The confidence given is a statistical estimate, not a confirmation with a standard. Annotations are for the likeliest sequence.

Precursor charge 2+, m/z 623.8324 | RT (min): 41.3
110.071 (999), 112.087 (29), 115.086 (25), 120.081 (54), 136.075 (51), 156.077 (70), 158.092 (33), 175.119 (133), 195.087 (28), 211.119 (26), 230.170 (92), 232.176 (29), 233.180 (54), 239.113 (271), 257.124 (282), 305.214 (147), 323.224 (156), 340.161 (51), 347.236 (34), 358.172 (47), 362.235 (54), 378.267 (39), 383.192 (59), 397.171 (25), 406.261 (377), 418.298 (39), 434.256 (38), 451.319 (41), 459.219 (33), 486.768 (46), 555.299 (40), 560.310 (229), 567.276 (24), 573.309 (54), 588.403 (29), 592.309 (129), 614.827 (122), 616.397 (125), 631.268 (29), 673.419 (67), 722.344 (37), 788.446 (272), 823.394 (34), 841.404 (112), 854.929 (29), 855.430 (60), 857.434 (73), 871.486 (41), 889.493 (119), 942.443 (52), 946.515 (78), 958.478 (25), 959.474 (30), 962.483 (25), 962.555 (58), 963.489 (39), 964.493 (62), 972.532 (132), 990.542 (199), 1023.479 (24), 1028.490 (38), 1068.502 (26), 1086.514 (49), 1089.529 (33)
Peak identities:
ion	m/z
immonium H	110.071
y2-H2O	239.113
y2	257.124
tag ion	305.214
y3-H2O	340.161
y3	358.172
a1	378.267
int(PLGD)	383.192
b1	406.261
y4	459.219
b8-H2O++	555.299
a3	588.403
parent-H2O++	614.827
b3	616.397
y6	631.268
b4	673.419
b5	788.446
y8-H2O	823.394
y8	841.404
b6-H2O	871.486
b6	889.493
b7-H2O	972.532
b7	990.542
Sequences that fit:
  [+304.2071]-TPLGDTTHT, very high
Mods: a TMTpro tag on the N-terminus | Theoretical neutral mass: 1245.6526 Da | Mass error: -1.9 ppm | Intensity explained: 62% | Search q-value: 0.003 | Source protein: Immunoglobulin heavy constant gamma 3 (IGHG3, P01860) | Protein positions: 102-110 | Neutral mass: 1245.650 Da | Termini: one end was not made by the enzyme

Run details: Species sampled: Homo sapiens. Digestion: trypsin. Acquisition details: instrument Orbitrap Exploris 480, fragmentation HCD.